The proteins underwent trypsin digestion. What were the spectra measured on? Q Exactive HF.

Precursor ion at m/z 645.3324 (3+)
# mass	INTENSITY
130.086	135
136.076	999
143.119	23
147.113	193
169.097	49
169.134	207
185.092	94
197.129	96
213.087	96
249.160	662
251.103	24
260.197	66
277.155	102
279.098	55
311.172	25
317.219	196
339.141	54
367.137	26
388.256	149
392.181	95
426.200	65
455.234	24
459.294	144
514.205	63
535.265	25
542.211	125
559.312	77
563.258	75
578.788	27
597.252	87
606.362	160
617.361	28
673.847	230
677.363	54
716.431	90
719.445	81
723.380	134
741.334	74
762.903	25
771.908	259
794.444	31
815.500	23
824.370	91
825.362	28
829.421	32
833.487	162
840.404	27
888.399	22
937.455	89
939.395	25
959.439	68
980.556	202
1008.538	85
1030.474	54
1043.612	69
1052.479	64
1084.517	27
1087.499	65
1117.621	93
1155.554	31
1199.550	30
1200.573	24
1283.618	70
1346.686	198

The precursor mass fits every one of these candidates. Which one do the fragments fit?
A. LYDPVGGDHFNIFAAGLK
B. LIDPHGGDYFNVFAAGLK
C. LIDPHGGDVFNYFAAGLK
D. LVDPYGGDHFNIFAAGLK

It's A: LYDPVGGDHFNIFAAGLK.

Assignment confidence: 0.99
Matched peaks: y1 at 147.113, y2 at 260.197, y3 at 317.219, y4 at 388.256, y5 at 459.294, y6 at 606.362, y7 at 719.445, y8 at 833.487, y9 at 980.556, y10 at 1117.621, y10(2+) at 559.312, y13 at 1346.686, y13(2+) at 673.847, y14(2+) at 723.380, y15(2+) at 771.908, y16(2+) at 829.421, b2 at 277.155, b3 at 392.181, y1-17 at 130.086, y15-18(2+) at 762.903, a2 at 249.160, internal DP-28 at 185.092, internal DP at 213.087, internal YD-28 at 251.103, internal YD at 279.098, internal PVGG at 311.172, internal GGDH at 367.137, internal PVGGD at 426.200, internal DHFN at 514.205, internal PVGGDH at 563.258, imm. Y at 136.076
Apparently also in the isolation window: VPTPNVSVVDLVVNVEKK [z=3] - b2 at 197.129, y5 at 617.361, y6 at 716.431, b8 at 794.444, y7 at 815.500, b10 at 1008.538, y9 at 1043.612